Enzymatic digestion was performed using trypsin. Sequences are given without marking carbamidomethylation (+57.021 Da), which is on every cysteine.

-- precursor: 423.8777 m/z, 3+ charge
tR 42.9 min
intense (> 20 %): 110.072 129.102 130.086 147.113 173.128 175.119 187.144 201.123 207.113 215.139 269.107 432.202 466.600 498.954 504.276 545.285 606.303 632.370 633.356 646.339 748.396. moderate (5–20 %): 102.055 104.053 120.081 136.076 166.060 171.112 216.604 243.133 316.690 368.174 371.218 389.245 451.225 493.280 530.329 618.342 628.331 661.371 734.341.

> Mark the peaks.
y(1) +R 175.119, y(3) +PC 432.202, y(3)++ 216.604, y(4) +L 545.285, b(2) +MH 269.107, b(3) +V 368.174, imm M 104.053, imm H 110.072

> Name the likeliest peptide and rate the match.
MHVGDGKLPCR, almost certain, 99%

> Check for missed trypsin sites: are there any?
1, after K7.